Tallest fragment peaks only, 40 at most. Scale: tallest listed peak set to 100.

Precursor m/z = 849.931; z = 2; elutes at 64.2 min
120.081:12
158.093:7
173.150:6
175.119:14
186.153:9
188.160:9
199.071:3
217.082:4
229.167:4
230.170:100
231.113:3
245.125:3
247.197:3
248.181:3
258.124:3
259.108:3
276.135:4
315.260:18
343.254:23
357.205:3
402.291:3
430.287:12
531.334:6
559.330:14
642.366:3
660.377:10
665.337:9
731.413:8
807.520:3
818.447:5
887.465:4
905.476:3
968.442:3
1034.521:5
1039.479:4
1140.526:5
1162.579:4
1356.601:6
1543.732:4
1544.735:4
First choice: [TMT6plex]-LSETASSEQFQSR
Reliability: 0.99
Elemental formula: C68[13C]4H116N19[15N]O27
Calculated mass: 1697.8423 Da
Matched intensity: 83%
Observed mass: 1697.847 Da
Stretches of unproven order: F10-S12
Interpreted peaks: y1 = 175.12, y5 = 665.34, y8 = 968.44, y9 = 1039.48, y10 = 1140.53, y12 = 1356.60, b1 = 343.25, b2 = 430.29, b3 = 559.33, b4 = 660.38, b5 = 731.41, b6 = 818.45, b7 = 905.48, b8 = 1034.52, b9 = 1162.58, y1-17 = 158.09, y2-17 = 245.13, b4-18 = 642.37, b7-18 = 887.47, a1 = 315.26, a2 = 402.29, a3 = 531.33, internal SE-18 = 199.07, internal SE = 217.08, internal QF = 276.14, imm F = 120.08, tag ion = 230.17

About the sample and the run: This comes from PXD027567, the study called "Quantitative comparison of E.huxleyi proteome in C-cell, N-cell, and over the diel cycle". Origin (species): Emiliania huxleyi. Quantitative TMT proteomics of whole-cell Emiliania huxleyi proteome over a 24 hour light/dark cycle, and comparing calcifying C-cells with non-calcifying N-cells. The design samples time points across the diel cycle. Proteolysis: trypsin. Instrument: Q Exactive HF; fragmentation: HCD.